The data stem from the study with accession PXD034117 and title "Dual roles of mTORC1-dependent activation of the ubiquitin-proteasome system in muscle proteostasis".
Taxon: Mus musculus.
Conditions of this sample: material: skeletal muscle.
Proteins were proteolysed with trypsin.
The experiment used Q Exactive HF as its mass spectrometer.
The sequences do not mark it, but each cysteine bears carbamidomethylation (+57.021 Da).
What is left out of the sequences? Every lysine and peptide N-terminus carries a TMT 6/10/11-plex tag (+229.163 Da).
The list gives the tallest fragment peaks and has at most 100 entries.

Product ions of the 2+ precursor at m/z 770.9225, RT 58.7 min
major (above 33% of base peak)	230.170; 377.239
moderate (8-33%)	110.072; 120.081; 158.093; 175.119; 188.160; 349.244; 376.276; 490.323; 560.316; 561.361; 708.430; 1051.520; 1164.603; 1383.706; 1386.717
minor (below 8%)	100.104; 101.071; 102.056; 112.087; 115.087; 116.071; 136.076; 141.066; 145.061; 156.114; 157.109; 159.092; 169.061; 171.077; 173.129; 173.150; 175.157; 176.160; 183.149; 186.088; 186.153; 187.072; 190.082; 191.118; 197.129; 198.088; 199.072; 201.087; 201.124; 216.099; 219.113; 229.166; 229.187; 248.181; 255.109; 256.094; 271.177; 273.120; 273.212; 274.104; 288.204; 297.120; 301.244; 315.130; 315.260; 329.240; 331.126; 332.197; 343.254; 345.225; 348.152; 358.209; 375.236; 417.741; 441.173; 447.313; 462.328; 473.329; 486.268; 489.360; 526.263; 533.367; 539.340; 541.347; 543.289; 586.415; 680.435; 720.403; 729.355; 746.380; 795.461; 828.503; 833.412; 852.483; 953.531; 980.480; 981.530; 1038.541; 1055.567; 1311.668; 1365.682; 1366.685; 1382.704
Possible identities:
#1 FIAFSGEGQSLR	0.99
Error: +3.6 ppm
Intensity explained: 72%
Cleavages seen: 11 of 11
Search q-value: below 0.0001
Source protein: Ubiquitin recognition factor in ER-associated degradation protein 1 (Ufd1, P70362)
Location: 290-301
Species: Mus musculus
Precursor neutral mass: 1539.830 Da
Annotated peaks: 101.071 [immonium Q]; 102.056 [immonium E]; 112.087 [immonium R-NH3]; 120.081 [immonium F]; 145.061 [internal SG]; 157.109 [y1-H2O+]; 158.093 [y1-NH3+]; 169.061 [internal GE-H2O]; 173.129 [internal SL-CO]; 175.119 [y1+]; 186.088 [internal GQ]; 187.072 [internal GE]; 191.118 [internal AF-CO]; 198.088 [internal QS-H2O]; 201.124 [internal SL]; 216.099 [internal QS]; 219.113 [internal AF]; 230.170 [cleaved tag]; 255.109 [internal GQS-H2O]; 256.094 [internal SGE-H2O]; 271.177 [y2-NH3+]; 273.120 [internal GQS]; 274.104 [internal SGE]; 288.204 [y2+]; 297.120 [internal EGQ-H2O]; 315.130 [internal EGQ]; 331.126 [internal SGEG]; 332.197 [internal IAF]; 349.244 [a1+]; 358.209 [y3-NH3+]; 375.236 [y3+]; 377.239 [b1+]; 462.328 [a2+]; 486.268 [y4-NH3+]; 490.323 [b2+]; 526.263 [y10++]; 533.367 [a3+]; 543.289 [y5-NH3+]; 560.316 [y5+]; 561.361 [b3+]; 680.435 [a4+]; 708.430 [b4+]; 729.355 [y7-NH3+]; 746.380 [y7+]; 795.461 [b5+]; 833.412 [y8+]; 852.483 [b6+]; 953.531 [a7+]; 980.480 [y9+]; 981.530 [b7+]; 1038.541 [b8+]; 1051.520 [y10+]; 1164.603 [y11+]